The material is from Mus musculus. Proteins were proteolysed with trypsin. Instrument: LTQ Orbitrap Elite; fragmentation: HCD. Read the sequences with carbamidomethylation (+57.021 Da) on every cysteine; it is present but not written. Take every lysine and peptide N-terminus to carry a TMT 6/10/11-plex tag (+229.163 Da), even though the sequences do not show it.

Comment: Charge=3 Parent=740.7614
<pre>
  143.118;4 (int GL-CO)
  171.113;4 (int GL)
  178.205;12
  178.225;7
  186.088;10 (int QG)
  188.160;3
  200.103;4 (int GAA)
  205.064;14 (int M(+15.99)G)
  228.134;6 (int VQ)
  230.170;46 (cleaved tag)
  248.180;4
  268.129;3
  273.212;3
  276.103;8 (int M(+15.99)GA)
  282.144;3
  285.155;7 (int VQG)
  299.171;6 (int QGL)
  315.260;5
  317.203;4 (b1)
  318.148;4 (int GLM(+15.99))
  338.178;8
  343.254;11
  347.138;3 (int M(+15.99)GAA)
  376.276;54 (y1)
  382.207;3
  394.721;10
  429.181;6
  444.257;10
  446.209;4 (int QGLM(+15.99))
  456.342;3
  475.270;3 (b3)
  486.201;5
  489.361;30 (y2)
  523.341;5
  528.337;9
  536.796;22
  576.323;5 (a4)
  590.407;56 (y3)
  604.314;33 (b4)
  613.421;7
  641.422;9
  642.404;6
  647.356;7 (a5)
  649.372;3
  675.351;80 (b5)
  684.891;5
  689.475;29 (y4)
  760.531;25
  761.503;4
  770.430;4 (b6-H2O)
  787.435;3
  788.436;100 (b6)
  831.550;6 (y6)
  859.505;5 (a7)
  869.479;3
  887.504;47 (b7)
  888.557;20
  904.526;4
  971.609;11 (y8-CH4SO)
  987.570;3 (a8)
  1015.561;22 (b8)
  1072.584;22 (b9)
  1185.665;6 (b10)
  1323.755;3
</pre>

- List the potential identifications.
  STGEALVQGLM(+15.99)GAAVTLK
How sure: near certain

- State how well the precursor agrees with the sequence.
  m/z (calc) = 740.7606; error = +1.0 ppm.

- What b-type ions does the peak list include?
  b1, b3, b4, b5, b6, b7, b8, b9 and b10.

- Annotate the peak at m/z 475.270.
  At m/z 475.270 the ion is b3, which denotes the first 3 residues (STG), charge 1+.

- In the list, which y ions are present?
  y1, y2, y3, y4 and y6.